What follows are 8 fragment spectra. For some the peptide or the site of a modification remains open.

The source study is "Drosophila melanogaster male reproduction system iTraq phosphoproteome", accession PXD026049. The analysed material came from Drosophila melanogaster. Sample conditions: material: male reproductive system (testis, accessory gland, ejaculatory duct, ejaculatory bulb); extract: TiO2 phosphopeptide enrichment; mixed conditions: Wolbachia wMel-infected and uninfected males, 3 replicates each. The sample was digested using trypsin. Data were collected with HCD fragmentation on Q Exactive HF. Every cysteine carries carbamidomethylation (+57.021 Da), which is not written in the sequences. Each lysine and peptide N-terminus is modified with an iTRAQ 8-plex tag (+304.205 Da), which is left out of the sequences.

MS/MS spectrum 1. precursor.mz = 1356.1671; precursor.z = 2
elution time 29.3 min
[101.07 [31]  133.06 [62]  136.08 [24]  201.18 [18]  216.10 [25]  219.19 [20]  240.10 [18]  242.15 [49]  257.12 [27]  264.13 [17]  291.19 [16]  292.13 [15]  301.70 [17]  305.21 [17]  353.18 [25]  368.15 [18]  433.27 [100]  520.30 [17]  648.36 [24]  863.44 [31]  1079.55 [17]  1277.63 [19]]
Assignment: QSQSQSQAQGLGQSQQQIQYAN
Estimated confidence: 0.90
Close rivals: none in contention
PTMs: only the fixed ones | Protein match: GH11711p (CG17093, Q9VKT1) | Termini: one end was not made by the enzyme
Ions assigned:
[101.07 [31][imm. Q]  133.06 [62][y1]  136.08 [24][imm. Y]  201.18 [18][unassigned]  216.10 [25][int SQ]  219.19 [20][unassigned]  240.10 [18][unassigned]  242.15 [49][int QI]  257.12 [27][int QQ]  264.13 [17][int QY-CO]  291.19 [16][unassigned]  292.13 [15][int QY]  301.70 [17][unassigned]  305.21 [17][cleaved tag]  353.18 [25][unassigned]  368.15 [18][unassigned]  433.27 [100][b1]  520.30 [17][b2]  648.36 [24][b3]  863.44 [31][b5]  1079.55 [17][unassigned]  1277.63 [19][b9]]

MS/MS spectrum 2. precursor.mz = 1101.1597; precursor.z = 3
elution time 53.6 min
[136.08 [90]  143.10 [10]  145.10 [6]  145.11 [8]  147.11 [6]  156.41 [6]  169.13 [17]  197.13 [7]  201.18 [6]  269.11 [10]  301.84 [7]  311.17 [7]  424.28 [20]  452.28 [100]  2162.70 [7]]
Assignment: FPGQTGNTSGSGNNLPVNSPGDN[Deamidated]GDDDLYS
Estimated confidence: 0.25
Close rivals: FPGQTGNTSGSGNNLPVNSPGDNGDDDLYS isolated at M+1 (0.15); FPGQTGNTSGSGNNLPVN[Deamidated]SPGDNGDDDLYS (0.05); none of these (0.55)
Ions assigned (top candidate):
[136.08 [90][imm. Y]  143.10 [10][unassigned]  145.10 [6][unassigned]  145.11 [8][unassigned]  147.11 [6][unassigned]  156.41 [6][unassigned]  169.13 [17][int PV-CO]  197.13 [7][int PV]  201.18 [6][unassigned]  269.11 [10][y2]  301.84 [7][unassigned]  311.17 [7][int PVN]  424.28 [20][a1]  452.28 [100][b1]  2162.70 [7][unassigned]]

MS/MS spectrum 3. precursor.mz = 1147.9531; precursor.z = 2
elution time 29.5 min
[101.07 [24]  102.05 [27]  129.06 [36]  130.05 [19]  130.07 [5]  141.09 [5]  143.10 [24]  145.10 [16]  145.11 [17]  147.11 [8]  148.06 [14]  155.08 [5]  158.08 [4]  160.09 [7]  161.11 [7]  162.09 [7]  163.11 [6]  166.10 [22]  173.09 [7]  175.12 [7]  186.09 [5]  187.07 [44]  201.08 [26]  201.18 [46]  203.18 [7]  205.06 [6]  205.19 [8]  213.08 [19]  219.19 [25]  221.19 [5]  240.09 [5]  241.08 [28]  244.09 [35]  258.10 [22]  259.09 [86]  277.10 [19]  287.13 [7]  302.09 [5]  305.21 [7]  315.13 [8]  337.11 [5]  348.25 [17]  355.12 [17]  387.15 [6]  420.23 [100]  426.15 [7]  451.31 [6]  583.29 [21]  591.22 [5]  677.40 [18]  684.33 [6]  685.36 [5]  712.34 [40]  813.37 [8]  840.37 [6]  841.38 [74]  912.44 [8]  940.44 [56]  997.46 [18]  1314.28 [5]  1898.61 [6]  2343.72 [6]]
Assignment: DYEEVGM[Oxidation]DSGDGEGEGAEE
Estimated confidence: 0.90
Close rivals: none in contention
PTMs: oxidation on M7 | Termini: one end was not made by the enzyme
Ions assigned:
[101.07 [24][unassigned]  102.05 [27][imm. E]  129.06 [36][unassigned]  130.05 [19][y1-H2O]  130.07 [5][unassigned]  141.09 [5][unassigned]  143.10 [24][unassigned]  145.10 [16][unassigned]  145.11 [17][unassigned]  147.11 [8][unassigned]  148.06 [14][y1]  155.08 [5][unassigned]  158.08 [4][unassigned]  160.09 [7][unassigned]  161.11 [7][unassigned]  162.09 [7][unassigned]  163.11 [6][unassigned]  166.10 [22][unassigned]  173.09 [7][unassigned]  175.12 [7][unassigned]  186.09 [5][unassigned]  187.07 [44][unassigned]  201.08 [26][unassigned]  201.18 [46][unassigned]  203.18 [7][unassigned]  205.06 [6][unassigned]  205.19 [8][unassigned]  213.08 [19][unassigned]  219.19 [25][unassigned]  221.19 [5][unassigned]  240.09 [5][int EGA-H2O]  241.08 [28][unassigned]  244.09 [35][int GEG]  258.10 [22][int EGA]  259.09 [86][y2-H2O]  277.10 [19][y2]  287.13 [7][unassigned]  302.09 [5][int DGE]  305.21 [7][unassigned]  315.13 [8][int GEGA]  337.11 [5][unassigned]  348.25 [17][unassigned]  355.12 [17][unassigned]  387.15 [6][y4-H2O]  420.23 [100][b1]  426.15 [7][unassigned]  451.31 [6][unassigned]  583.29 [21][b2]  591.22 [5][y6]  677.40 [18][unassigned]  684.33 [6][unassigned]  685.36 [5][unassigned]  712.34 [40][b3]  813.37 [8][unassigned]  840.37 [6][unassigned]  841.38 [74][b4]  912.44 [8][unassigned]  940.44 [56][b5]  997.46 [18][b6]  1314.28 [5][unassigned]  1898.61 [6][unassigned]  2343.72 [6][unassigned]]

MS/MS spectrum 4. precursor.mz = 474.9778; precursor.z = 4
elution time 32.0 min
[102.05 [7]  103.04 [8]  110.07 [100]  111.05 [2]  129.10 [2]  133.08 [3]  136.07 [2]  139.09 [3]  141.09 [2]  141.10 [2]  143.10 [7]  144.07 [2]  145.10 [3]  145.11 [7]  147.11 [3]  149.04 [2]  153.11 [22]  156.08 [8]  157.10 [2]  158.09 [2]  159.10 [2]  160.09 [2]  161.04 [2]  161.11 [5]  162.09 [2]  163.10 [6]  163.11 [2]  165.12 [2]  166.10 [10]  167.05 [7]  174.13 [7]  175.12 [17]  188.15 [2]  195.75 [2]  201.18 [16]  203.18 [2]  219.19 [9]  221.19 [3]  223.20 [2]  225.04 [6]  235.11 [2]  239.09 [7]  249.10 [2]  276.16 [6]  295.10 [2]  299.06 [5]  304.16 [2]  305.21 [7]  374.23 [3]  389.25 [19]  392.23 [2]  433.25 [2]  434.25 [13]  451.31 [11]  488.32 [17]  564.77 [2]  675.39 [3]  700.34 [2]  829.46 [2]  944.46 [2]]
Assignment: ES[Phospho]SQHN[Deamidated]GFHVLTR
Estimated confidence: 0.35
Close rivals: ESS[Phospho]QHNGFHVLTR isolated at M+1 (0.15); ES[Phospho]SQHNGFHVLTR isolated at M+1 (0.10); none of these (0.40)
Ions assigned (top candidate):
[102.05 [7][imm. E]  103.04 [8][unassigned]  110.07 [100][imm. H]  111.05 [2][unassigned]  129.10 [2][unassigned]  133.08 [3][unassigned]  136.07 [2][unassigned]  139.09 [3][unassigned]  141.09 [2][unassigned]  141.10 [2][unassigned]  143.10 [7][unassigned]  144.07 [2][unassigned]  145.10 [3][unassigned]  145.11 [7][unassigned]  147.11 [3][unassigned]  149.04 [2][unassigned]  153.11 [22][unassigned]  156.08 [8][unassigned]  157.10 [2][unassigned]  158.09 [2][y1-NH3]  159.10 [2][unassigned]  160.09 [2][unassigned]  161.04 [2][unassigned]  161.11 [5][unassigned]  162.09 [2][unassigned]  163.10 [6][unassigned]  163.11 [2][unassigned]  165.12 [2][unassigned]  166.10 [10][unassigned]  167.05 [7][unassigned]  174.13 [7][unassigned]  175.12 [17][y1]  188.15 [2][unassigned]  195.75 [2][unassigned]  201.18 [16][unassigned]  203.18 [2][unassigned]  219.19 [9][unassigned]  221.19 [3][unassigned]  223.20 [2][unassigned]  225.04 [6][unassigned]  235.11 [2][unassigned]  239.09 [7][unassigned]  249.10 [2][unassigned]  276.16 [6][y2]  295.10 [2][unassigned]  299.06 [5][unassigned]  304.16 [2][unassigned]  305.21 [7][unassigned]  374.23 [3][unassigned]  389.25 [19][y3]  392.23 [2][unassigned]  433.25 [2][unassigned]  434.25 [13][b1]  451.31 [11][unassigned]  488.32 [17][y4]  564.77 [2][unassigned]  675.39 [3][unassigned]  700.34 [2][unassigned]  829.46 [2][y7]  944.46 [2][unassigned]]

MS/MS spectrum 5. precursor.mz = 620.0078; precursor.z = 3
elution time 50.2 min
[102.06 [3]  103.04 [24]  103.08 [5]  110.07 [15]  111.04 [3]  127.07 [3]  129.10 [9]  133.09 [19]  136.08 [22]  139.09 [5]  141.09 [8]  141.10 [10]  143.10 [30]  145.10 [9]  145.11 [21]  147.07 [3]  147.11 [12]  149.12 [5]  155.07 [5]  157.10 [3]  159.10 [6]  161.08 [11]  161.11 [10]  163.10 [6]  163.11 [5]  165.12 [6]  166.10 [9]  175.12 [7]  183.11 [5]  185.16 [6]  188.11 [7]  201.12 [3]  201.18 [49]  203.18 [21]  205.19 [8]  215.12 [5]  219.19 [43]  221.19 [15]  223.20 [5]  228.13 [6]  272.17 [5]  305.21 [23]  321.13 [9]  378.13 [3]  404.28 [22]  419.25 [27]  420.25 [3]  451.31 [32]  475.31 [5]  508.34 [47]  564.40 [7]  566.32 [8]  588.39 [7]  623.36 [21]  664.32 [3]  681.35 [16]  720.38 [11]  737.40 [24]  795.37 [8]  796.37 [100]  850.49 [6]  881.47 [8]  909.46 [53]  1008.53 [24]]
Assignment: NFDDLVINN[Deamidated]GK
Estimated confidence: 0.99
Close rivals: none in contention
PTMs: deamidation on N9
Ions assigned:
[102.06 [3][unassigned]  103.04 [24][unassigned]  103.08 [5][unassigned]  110.07 [15][unassigned]  111.04 [3][unassigned]  127.07 [3][unassigned]  129.10 [9][unassigned]  133.09 [19][unassigned]  136.08 [22][unassigned]  139.09 [5][unassigned]  141.09 [8][unassigned]  141.10 [10][unassigned]  143.10 [30][unassigned]  145.10 [9][unassigned]  145.11 [21][unassigned]  147.07 [3][unassigned]  147.11 [12][unassigned]  149.12 [5][unassigned]  155.07 [5][unassigned]  157.10 [3][unassigned]  159.10 [6][unassigned]  161.08 [11][unassigned]  161.11 [10][unassigned]  163.10 [6][unassigned]  163.11 [5][unassigned]  165.12 [6][unassigned]  166.10 [9][unassigned]  175.12 [7][unassigned]  183.11 [5][unassigned]  185.16 [6][unassigned]  188.11 [7][unassigned]  201.12 [3][unassigned]  201.18 [49][unassigned]  203.18 [21][unassigned]  205.19 [8][unassigned]  215.12 [5][unassigned]  219.19 [43][unassigned]  221.19 [15][unassigned]  223.20 [5][unassigned]  228.13 [6][int IN]  272.17 [5][unassigned]  305.21 [23][cleaved tag]  321.13 [9][unassigned]  378.13 [3][int FDD]  404.28 [22][unassigned]  419.25 [27][b1]  420.25 [3][unassigned]  451.31 [32][y1]  475.31 [5][unassigned]  508.34 [47][y2]  564.40 [7][unassigned]  566.32 [8][b2]  588.39 [7][unassigned]  623.36 [21][y3]  664.32 [3][b3-NH3]  681.35 [16][b3]  720.38 [11][y10++]  737.40 [24][y4]  795.37 [8][unassigned]  796.37 [100][b4]  850.49 [6][y5]  881.47 [8][a5]  909.46 [53][b5]  1008.53 [24][b6]]

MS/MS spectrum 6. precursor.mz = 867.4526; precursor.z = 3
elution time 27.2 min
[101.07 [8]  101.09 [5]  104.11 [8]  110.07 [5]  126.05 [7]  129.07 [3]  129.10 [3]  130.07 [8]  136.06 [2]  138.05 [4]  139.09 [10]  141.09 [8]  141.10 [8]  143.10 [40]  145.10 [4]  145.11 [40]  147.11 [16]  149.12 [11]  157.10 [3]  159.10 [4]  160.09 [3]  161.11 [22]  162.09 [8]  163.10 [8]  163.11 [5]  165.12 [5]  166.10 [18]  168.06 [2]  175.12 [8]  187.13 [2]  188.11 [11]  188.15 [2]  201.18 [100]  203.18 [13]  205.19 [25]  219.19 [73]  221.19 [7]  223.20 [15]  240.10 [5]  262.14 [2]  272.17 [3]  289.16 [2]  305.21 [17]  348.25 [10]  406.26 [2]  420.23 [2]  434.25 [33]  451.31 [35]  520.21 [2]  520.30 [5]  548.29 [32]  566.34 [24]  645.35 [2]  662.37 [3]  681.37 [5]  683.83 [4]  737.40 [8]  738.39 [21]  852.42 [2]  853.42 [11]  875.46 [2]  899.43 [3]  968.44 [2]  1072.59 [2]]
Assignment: ENPKEAVEQDNGN[Deamidated]DK
Estimated confidence: 0.50
Close rivals: ENPKEAVEQDN[Deamidated]GNDK (0.45)
Protein match: Heat shock protein 23 (Hsp23, P02516)
Ions assigned (top candidate):
[101.07 [8][imm. Q]  101.09 [5][unassigned]  104.11 [8][unassigned]  110.07 [5][unassigned]  126.05 [7][unassigned]  129.07 [3][unassigned]  129.10 [3][unassigned]  130.07 [8][unassigned]  136.06 [2][unassigned]  138.05 [4][unassigned]  139.09 [10][unassigned]  141.09 [8][unassigned]  141.10 [8][unassigned]  143.10 [40][unassigned]  145.10 [4][unassigned]  145.11 [40][unassigned]  147.11 [16][unassigned]  149.12 [11][unassigned]  157.10 [3][unassigned]  159.10 [4][unassigned]  160.09 [3][unassigned]  161.11 [22][unassigned]  162.09 [8][unassigned]  163.10 [8][unassigned]  163.11 [5][unassigned]  165.12 [5][unassigned]  166.10 [18][unassigned]  168.06 [2][unassigned]  175.12 [8][unassigned]  187.13 [2][unassigned]  188.11 [11][unassigned]  188.15 [2][unassigned]  201.18 [100][unassigned]  203.18 [13][unassigned]  205.19 [25][unassigned]  219.19 [73][unassigned]  221.19 [7][unassigned]  223.20 [15][unassigned]  240.10 [5][unassigned]  262.14 [2][unassigned]  272.17 [3][unassigned]  289.16 [2][unassigned]  305.21 [17][cleaved tag]  348.25 [10][unassigned]  406.26 [2][a1]  420.23 [2][unassigned]  434.25 [33][b1]  451.31 [35][y1]  520.21 [2][unassigned]  520.30 [5][a2]  548.29 [32][b2]  566.34 [24][y2]  645.35 [2][b3]  662.37 [3][unassigned]  681.37 [5][y3]  683.83 [4][unassigned]  737.40 [8][unassigned]  738.39 [21][y4]  852.42 [2][y5]  853.42 [11][unassigned]  875.46 [2][unassigned]  899.43 [3][unassigned]  968.44 [2][unassigned]  1072.59 [2][unassigned]]

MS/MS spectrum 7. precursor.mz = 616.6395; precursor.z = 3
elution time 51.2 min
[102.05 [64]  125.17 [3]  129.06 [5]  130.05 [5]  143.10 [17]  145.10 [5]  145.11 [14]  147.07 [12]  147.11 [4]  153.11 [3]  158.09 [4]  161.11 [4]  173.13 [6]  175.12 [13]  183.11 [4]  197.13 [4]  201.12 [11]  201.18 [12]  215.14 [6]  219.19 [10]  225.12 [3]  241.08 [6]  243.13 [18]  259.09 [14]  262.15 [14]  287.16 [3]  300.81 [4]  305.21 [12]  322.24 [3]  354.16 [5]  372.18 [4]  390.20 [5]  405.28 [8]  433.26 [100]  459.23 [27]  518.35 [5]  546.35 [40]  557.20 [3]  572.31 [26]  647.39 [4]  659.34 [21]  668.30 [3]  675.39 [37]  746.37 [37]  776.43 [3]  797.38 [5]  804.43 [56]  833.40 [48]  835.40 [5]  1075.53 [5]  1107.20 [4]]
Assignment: QLEELSSSLS[Phospho]QSR
Estimated confidence: 0.98
Close rivals: none in contention
PTMs: phosphorylation on S10 | Protein match: Accessory gland protein Acp36DE (Acp36DE, Q9V3R1) | Termini: one end was not made by the enzyme
Ions assigned:
[102.05 [64][imm. E]  125.17 [3][unassigned]  129.06 [5][unassigned]  130.05 [5][unassigned]  143.10 [17][unassigned]  145.10 [5][unassigned]  145.11 [14][unassigned]  147.07 [12][unassigned]  147.11 [4][unassigned]  153.11 [3][unassigned]  158.09 [4][y1-NH3]  161.11 [4][unassigned]  173.13 [6][int LS-CO]  175.12 [13][y1]  183.11 [4][int LS-H2O]  197.13 [4][unassigned]  201.12 [11][int LS]  201.18 [12][unassigned]  215.14 [6][int LE-CO]  219.19 [10][unassigned]  225.12 [3][int LE-H2O]  241.08 [6][int EE-H2O]  243.13 [18][int LE]  259.09 [14][int EE]  262.15 [14][y2]  287.16 [3][unassigned]  300.81 [4][unassigned]  305.21 [12][cleaved tag]  322.24 [3][unassigned]  354.16 [5][unassigned]  372.18 [4][unassigned]  390.20 [5][y3]  405.28 [8][a1]  433.26 [100][b1]  459.23 [27][y4-H3PO4]  518.35 [5][a2]  546.35 [40][b2]  557.20 [3][y4]  572.31 [26][y5-H3PO4]  647.39 [4][unassigned]  659.34 [21][y6-H3PO4]  668.30 [3][unassigned]  675.39 [37][b3]  746.37 [37][y7-H3PO4]  776.43 [3][a4]  797.38 [5][unassigned]  804.43 [56][b4]  833.40 [48][y8-H3PO4]  835.40 [5][unassigned]  1075.53 [5][y10-H3PO4]  1107.20 [4][unassigned]]

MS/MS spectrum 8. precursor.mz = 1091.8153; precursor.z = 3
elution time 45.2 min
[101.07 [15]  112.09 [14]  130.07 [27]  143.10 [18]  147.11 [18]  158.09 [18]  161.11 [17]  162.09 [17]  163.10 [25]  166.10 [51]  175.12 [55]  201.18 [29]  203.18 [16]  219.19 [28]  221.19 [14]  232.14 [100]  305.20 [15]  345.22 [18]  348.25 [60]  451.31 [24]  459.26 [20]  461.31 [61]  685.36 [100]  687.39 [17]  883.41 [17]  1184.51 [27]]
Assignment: RPETPATFNTINGDGDGEDS[Phospho]EPENIGR isolated at M+1
Estimated confidence: 0.85
Close rivals: none of these (0.15)
PTMs: phosphorylation on S20
Ions assigned:
[101.07 [15][unassigned]  112.09 [14][imm. R-NH3]  130.07 [27][unassigned]  143.10 [18][unassigned]  147.11 [18][unassigned]  158.09 [18][y1-NH3]  161.11 [17][unassigned]  162.09 [17][unassigned]  163.10 [25][unassigned]  166.10 [51][unassigned]  175.12 [55][y1]  201.18 [29][unassigned]  203.18 [16][unassigned]  219.19 [28][unassigned]  221.19 [14][unassigned]  232.14 [100][y2]  305.20 [15][unassigned]  345.22 [18][y3]  348.25 [60][unassigned]  451.31 [24][unassigned]  459.26 [20][y4]  461.31 [61][b1]  685.36 [100][y6]  687.39 [17][b3]  883.41 [17][y8-H3PO4]  1184.51 [27][y11-H3PO4]]